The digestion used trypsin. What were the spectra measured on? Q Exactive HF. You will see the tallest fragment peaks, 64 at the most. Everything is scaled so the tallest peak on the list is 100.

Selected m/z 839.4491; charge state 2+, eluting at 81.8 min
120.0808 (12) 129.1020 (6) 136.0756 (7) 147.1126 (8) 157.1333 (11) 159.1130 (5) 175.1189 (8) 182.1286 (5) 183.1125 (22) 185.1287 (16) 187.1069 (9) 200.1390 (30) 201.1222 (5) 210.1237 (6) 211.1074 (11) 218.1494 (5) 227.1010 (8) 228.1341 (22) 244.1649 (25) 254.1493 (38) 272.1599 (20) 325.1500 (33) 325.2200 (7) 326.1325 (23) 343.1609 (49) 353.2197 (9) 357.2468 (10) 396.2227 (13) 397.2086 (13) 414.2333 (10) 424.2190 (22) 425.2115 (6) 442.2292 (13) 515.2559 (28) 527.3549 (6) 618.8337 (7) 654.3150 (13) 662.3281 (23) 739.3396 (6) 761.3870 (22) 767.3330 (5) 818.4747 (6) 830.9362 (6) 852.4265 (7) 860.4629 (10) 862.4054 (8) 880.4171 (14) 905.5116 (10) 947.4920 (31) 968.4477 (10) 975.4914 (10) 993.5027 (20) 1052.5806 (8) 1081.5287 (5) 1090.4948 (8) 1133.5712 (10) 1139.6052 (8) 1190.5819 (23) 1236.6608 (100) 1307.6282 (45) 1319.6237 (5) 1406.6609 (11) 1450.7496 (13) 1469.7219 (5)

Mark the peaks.
147.1126 = y1 +K | 244.1649 = y2 +P | 357.2468 = y3 +L | 527.3549 = y5 +GI | 818.4747 = y8 +GSF | 905.5116 = y9 +S | 1052.5806 = y10 +F | 1139.6052 = y11 +S | 1236.6608 = y12 +P | 618.8337 = y12^2+ | 1450.7496 = y14 +DV | 228.1341 = b2 +QV | 343.1609 = b3 +D | 442.2292 = b4 +V | 129.1020 = y1-18 | 210.1237 = b2-18 | 211.1074 = b2-17 | 325.1500 = b3-18 | 326.1325 = b3-17 | 424.2190 = b4-18 | 200.1390 = a2 | 414.2333 = a4 | 830.9362 = parent-17^2+ | 120.0808 = imm F

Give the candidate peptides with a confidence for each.
QVDVPSFSGSFGILPK - confident, 99%